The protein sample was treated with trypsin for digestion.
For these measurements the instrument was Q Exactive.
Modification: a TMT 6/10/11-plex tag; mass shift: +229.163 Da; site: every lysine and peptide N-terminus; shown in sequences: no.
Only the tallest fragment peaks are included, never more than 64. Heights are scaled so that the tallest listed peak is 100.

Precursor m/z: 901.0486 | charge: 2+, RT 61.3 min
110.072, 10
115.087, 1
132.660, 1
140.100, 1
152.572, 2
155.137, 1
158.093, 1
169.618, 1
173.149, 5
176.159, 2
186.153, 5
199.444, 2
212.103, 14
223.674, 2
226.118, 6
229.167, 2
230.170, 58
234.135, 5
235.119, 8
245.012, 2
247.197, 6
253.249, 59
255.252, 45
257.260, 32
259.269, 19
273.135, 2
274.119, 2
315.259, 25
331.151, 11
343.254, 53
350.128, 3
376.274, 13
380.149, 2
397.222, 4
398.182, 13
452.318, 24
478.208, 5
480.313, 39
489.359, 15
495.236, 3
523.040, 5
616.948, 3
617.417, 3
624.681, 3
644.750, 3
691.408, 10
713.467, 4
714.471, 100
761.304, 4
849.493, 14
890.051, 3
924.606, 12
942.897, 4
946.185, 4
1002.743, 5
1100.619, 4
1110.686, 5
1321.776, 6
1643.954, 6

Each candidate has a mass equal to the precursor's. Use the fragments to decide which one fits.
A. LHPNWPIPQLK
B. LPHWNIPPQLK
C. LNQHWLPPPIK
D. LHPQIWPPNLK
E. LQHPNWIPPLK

A, i.e. LHPNWPIPQLK. Totals of matched b and y ions: 10 for A, 6 for B, 3 for C, 5 for D and 3 for E.

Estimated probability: 0.99
Ions assigned:
110.072 → Imm-H
212.103 → PN internal
226.118 → PQ internal
230.170 → tag ion
235.119 → HP internal
315.259 → a1
343.254 → b1
376.274 → y1
397.222 → WPI internal
398.182 → PNW internal
452.318 → a2
480.313 → b2
489.359 → y2
495.236 → PNWP internal
617.417 → y3
691.408 → b4
714.471 → y4
924.606 → y6
1110.686 → y7
1321.776 → y9